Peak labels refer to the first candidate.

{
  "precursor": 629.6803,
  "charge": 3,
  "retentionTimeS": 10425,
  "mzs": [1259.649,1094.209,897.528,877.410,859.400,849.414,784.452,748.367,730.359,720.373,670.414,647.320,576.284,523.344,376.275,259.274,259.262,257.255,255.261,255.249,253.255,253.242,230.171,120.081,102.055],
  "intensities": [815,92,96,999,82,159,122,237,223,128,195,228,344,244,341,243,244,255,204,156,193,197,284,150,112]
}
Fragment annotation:
376.275  y1
523.344  y2
670.414  y3
784.452  y4
576.284  b4
647.320  b5
748.367  b6
877.410  b7
730.359  b6-H2O
859.400  b7-H2O
720.373  a6
849.414  a7
102.055  imm E
120.081  imm F
230.171  intact tag
Interpretation: [+229.1629]-SGSDATEILNFFK[+229.1629]
Reliability: high, 99%
Close rivals: -
Error: -0.0 ppm | Matched intensity: 61% | Bonds covered: 8 of 12 | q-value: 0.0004 | From protein: Methyltransferase FkbM domain-containing protein (MGAL_10B079460, A0A8B6DT32) | Position in protein: 1367-1379 | Species: Mytilus galloprovincialis | Precursor neutral mass: 1886.019 Da

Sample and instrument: Sample: Mytilus galloprovincialis. Recorded for this sample: material: oocytes; multiplexed conditions: seawater control, DMSO 1.5 M, ethylene glycol 1.5 M, each cryoprotectant with flash freezing or monitored slow freezing; fraction: 6. Protease for the digest: trypsin. Mass spectrometer used: LTQ Orbitrap Elite.